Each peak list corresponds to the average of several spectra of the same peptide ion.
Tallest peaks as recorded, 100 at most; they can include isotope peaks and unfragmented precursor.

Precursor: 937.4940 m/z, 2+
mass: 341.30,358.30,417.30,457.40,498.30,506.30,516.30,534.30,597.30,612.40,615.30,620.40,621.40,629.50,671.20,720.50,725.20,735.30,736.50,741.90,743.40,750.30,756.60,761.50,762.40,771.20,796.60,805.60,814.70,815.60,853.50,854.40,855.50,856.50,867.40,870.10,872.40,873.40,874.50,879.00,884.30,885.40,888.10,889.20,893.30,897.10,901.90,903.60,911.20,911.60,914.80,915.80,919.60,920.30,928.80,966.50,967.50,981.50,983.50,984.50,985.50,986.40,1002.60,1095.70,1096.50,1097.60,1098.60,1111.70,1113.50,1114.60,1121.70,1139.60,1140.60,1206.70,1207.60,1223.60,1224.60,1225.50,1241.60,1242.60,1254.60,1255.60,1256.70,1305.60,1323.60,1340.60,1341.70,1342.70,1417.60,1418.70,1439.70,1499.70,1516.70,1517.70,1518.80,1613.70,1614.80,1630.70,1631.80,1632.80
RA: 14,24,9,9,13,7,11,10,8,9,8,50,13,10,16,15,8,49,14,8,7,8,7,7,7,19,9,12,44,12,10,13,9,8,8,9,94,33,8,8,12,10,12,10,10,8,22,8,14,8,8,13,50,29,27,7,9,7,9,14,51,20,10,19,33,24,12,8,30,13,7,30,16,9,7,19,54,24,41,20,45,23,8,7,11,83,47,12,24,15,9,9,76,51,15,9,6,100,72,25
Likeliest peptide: VFSTVVQQLHDYVNPK (near certain)
Mods: none
Molecular formula: C86H132N22O25
Bonds covered: 13 of 15
Stretches of unproven order: S3-T4, P15-K16
Identified fragments: 358.30 y3; 506.30 a5; 516.30 b5-H2O; 534.30 b5; 615.30 b6-H2O; 620.40 y5; 720.50 y12(2+); 735.30 y6; 743.40 b7-H2O; 761.50 b7; 814.70 y14(2+); 854.40 y7-H2O; 855.50 y7-H2O isotope; 872.40 y7; 873.40 y7 isotope; 888.10 y15(2+); 967.50 y8-H2O; 984.50 b9-H2O; 985.50 y8; 986.40 y8 isotope; 1002.60 b9; 1096.50 y9-NH3; 1097.60 y9-NH3 isotope; 1111.70 a10; 1113.50 y9; 1114.60 y9 isotope; 1121.70 b10-H2O; 1139.60 b10; 1140.60 b10 isotope; 1223.60 y10-H2O; 1224.60 y10-NH3; 1225.50 y10-NH3 isotope; 1241.60 y10; 1242.60 y10 isotope; 1254.60 b11; 1255.60 b11 isotope; 1323.60 y11-NH3; 1340.60 y11; 1341.70 y11 isotope; 1417.60 b12; 1418.70 b12 isotope; 1439.70 y12; 1499.70 b13-NH3; 1516.70 b13; 1517.70 b13 isotope; 1613.70 b14-NH3; 1614.80 b14-NH3 isotope; 1630.70 b14; 1631.80 b14 isotope

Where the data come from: The sample analysed here came from Schizosaccharomyces pombe. Which fragmentation method? CID. Fragment masses are of low resolution, good to about 0.5 m/z.